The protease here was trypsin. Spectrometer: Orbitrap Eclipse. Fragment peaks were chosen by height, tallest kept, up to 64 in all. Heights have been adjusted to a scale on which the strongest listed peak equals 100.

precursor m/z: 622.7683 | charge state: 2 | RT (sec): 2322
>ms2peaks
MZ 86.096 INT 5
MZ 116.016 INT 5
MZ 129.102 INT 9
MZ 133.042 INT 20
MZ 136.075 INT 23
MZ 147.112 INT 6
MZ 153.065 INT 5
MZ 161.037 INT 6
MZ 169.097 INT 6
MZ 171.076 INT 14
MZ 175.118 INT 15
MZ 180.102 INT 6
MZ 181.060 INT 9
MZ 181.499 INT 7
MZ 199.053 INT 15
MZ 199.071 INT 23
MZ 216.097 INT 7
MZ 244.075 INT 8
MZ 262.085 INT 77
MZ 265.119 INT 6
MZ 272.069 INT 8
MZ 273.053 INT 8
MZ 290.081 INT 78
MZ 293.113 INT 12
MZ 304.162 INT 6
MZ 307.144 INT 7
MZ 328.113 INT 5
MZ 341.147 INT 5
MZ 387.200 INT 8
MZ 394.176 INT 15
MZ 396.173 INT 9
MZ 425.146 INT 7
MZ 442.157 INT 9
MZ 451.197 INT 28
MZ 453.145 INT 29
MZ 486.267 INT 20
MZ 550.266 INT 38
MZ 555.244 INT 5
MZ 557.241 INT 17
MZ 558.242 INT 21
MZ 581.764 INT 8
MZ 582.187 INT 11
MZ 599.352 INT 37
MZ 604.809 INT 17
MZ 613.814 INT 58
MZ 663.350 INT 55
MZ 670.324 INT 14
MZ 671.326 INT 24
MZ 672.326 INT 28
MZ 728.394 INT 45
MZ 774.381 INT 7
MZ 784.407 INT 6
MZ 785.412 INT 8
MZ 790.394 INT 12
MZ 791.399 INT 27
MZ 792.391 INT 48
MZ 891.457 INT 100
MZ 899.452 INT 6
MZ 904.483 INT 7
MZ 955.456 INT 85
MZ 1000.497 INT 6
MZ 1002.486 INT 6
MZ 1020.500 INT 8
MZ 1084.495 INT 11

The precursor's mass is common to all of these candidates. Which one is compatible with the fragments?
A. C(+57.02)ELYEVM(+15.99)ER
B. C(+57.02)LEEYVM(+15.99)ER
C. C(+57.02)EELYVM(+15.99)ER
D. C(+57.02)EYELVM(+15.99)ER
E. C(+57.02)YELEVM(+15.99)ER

(D)
The b and y ion matches total 7 for A, 5 for B, 7 for C, 11 for D and 7 for E.

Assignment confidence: 99%
Peak assignments:
immonium L/I	86.096
a1	133.042
immonium Y	136.075
y1	175.118
a2	262.085
internal EY-CO	265.119
b2-H2O	272.069
b2	290.081
internal EY	293.113
y2	304.162
y3-CH4SO	387.200
a3	425.146
y3	451.197
b3	453.145
y4-CH4SO	486.267
y4	550.266
b4	582.187
y5-CH4SO	599.352
y5	663.350
y6-CH4SO	728.394
y6-H2O	774.381
y6	792.391
y7-CH4SO	891.457
y7	955.456
y8-CH4SO	1020.500
y8	1084.495